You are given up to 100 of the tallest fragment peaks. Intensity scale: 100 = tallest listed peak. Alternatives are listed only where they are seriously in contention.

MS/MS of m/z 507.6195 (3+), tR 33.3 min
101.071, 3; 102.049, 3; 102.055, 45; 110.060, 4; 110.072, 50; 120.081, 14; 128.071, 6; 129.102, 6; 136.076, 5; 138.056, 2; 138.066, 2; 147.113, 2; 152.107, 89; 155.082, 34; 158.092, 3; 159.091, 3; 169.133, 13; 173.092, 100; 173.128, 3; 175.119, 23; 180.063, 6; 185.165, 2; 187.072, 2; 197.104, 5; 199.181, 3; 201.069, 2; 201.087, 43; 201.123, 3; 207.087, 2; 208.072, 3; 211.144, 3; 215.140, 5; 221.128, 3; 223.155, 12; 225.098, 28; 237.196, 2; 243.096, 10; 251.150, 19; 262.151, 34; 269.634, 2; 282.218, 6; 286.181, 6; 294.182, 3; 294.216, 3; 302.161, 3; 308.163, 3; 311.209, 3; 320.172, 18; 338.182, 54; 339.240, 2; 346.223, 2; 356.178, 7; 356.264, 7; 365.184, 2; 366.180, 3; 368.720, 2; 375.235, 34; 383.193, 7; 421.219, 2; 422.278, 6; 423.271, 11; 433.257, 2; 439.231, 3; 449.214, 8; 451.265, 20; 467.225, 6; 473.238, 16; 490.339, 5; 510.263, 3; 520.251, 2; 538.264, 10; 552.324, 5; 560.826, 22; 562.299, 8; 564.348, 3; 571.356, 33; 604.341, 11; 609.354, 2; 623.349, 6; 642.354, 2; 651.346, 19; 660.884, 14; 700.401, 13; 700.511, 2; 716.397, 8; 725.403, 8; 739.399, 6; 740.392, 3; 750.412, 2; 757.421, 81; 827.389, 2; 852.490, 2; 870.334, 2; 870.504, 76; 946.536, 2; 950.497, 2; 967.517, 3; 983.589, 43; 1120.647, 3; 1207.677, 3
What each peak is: 102.055: imm(E), 110.072: imm(H), 158.092: y1-NH3, 173.092: a2, 173.128: int(LS-CO), 175.119: y1, 187.072: int(GE), 197.104: int(SH-CO), 201.087: b2, 201.123: int(LS), 207.087: int(SH-H2O), 223.155: int(HL-CO), 225.098: int(SH), 251.150: int(HL), 262.151: y2, 269.634: b5++, 286.181: y4++, 320.172: int(LSH-H2O), 338.182: int(LSH), 375.235: y3, 383.193: b4-H2O, 451.265: int(LSHL), 467.225: int(ELSH), 520.251: b5-H2O, 538.264: b5, 560.826: y9++, 571.356: y4, 604.341: y10++, 623.349: a6, 651.346: b6, 660.884: y11++, 700.401: y5, 716.397: y12-H2O++, 725.403: y12++, 740.392: y6-NH3, 757.421: y6, 852.490: y7-H2O, 870.504: y7, 950.497: b9, 983.589: y8, 1120.647: y9, 1207.677: y10
Possible sequences:
* AELSHLLGEK(+68.03)LSR, 0.99
PTMs: crotonylation on K10
Mass error: +0.5 ppm
Intensity explained: 71%
Bond coverage: 12 of 12
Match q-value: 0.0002
Protein match: Uncharacterized protein YcbJ (ycbJ, P0AB04)
Taxon: Escherichia coli
Precursor neutral mass: 1519.837 Da

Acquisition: The biological material was derived from Escherichia coli. Whole-cell protein digested with trypsin; crotonyl-lysine peptides enriched with anti-crotonyl resin; nanoLC on a 15 cm C18 column with a 40 min gradient; NSI Q Exactive Plus MS/MS. Sample conditions: material: whole-cell protein; genotype: wild type; extract: crotonyl-lysine peptide enrichment. The digestion used trypsin. Peptides were fragmented with HCD.